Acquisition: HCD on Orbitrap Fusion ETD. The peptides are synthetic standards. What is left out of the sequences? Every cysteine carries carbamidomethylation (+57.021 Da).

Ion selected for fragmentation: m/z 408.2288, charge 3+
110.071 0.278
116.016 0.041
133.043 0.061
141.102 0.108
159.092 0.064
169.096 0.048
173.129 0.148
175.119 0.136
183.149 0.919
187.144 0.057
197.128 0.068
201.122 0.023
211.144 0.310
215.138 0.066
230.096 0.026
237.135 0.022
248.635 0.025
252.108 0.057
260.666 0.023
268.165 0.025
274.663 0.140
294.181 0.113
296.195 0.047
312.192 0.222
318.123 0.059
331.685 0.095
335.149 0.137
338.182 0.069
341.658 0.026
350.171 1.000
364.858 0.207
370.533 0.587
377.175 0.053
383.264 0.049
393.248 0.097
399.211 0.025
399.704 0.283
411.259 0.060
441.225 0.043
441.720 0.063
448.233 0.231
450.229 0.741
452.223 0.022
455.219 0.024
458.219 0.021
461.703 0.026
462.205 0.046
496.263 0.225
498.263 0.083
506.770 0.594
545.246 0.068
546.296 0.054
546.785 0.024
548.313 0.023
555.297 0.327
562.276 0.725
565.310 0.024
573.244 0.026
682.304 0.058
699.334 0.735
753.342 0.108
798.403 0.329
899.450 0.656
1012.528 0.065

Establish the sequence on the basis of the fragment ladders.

The 3+ precursor ion, m/z 408.2288, has neutral mass 1221.665 Da.

y series read C-terminus first; origin at water plus a proton (19.018):
y1 175.119: +156.101 = R
y2 335.149: +160.030 = C(+57.02)
y3 448.233: +113.084 = L/I
y4 562.276: +114.043 = N
y5 699.334: +137.058 = H
y6 798.403: +99.069 = V
y7 899.450: +101.047 = T
y8 1012.528: +113.078 = L/I
Last y ion to MH+: 210.14 = a mass that would fit L/I + P

These singly charged ions give only part of the sequence: [gap 210.14]LTVHNLCR. Each L may be isoleucine.

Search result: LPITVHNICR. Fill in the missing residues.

Gap 210.14 -> LP (210.137)
Peptide mass: 1221.665 Da (calculated).

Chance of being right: 99%
Explained peaks:
y1	175.119
y2	335.149
y3	448.233
y4	562.276
y5	699.334
y5 2+	350.171
y6	798.403
y6 2+	399.704
y7	899.450
y7 2+	450.229
y8	1012.528
y8 2+	506.770
y8 3+	338.182
y9 2+	555.297
y9 3+	370.533
b2	211.144
y2-NH3	318.123
y4-NH3	545.246
y5-NH3	682.304
y5-NH3 2+	341.658
y7-H2O 2+	441.225
y7-NH3 2+	441.720
y9-H2O 2+	546.296
y9-NH3 2+	546.785
a2	183.149
TV-CO internal	173.129
IT-CO internal	187.144
IT-H2O internal	197.128
TV internal	201.122
IT internal	215.138
VH internal	237.135
HN internal	252.108
PIT-H2O internal	294.181
PIT internal	312.192
PITV internal	411.259
TVHN internal	452.223
PITVH internal	548.313
imm(H)	110.071
imm(C(cam))	133.043